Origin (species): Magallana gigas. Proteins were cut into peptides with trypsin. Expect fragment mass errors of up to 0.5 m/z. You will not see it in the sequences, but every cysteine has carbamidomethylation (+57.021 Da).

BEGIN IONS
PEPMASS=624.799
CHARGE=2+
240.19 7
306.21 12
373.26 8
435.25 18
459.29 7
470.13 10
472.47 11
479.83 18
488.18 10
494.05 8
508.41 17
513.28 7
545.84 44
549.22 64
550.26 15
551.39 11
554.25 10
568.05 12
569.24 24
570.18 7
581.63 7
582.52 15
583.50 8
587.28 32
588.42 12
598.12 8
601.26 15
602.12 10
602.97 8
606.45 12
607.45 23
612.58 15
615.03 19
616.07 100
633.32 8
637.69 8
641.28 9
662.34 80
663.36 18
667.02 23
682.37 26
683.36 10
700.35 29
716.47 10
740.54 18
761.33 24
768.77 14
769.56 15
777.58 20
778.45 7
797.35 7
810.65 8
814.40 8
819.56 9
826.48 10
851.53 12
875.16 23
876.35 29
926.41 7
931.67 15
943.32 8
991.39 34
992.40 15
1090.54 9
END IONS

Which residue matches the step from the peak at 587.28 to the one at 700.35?
The residue mass of leucine or isoleucine (L/I) is 113.08, which matches the gap of 113.07.

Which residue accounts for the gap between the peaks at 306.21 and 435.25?
Gap: 129.04 | Match: glutamate (E) | Residue mass: 129.04

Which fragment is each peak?
306.21 (y2+) | 435.25 (y3+) | 549.22 (y4+) | 662.34 (y5+) | 761.33 (y6+) | 876.35 (y7+) | 991.39 (y8+) | 1090.54 (y9+) | 545.84 (y9++) | 373.26 (b4+) | 488.18 (b5+) | 587.28 (b6+) | 700.35 (b7+) | 814.40 (b8+) | 943.32 (b9+) | 240.19 (b3-H2O+) | 470.13 (b5-H2O+) | 569.24 (b6-H2O+) | 682.37 (b7-H2O+) | 797.35 (b8-NH3+) | 926.41 (b9-NH3+) | 616.07 (p-H2O++) | 550.26 (y4+ 13C) | 570.18 (b6-H2O+ 13C) | 588.42 (b6+ 13C) | 663.36 (y5+ 13C) | 683.36 (b7-H2O+ 13C) | 992.40 (y8+ 13C)

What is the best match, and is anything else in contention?
GTVDDVLNEMR
Posterior probability: 99%

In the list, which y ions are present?
y2, y3, y4, y5, y6, y7, y8 and y9.

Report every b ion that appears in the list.
b4, b5, b6, b7, b8 and b9.

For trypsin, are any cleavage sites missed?
There are none.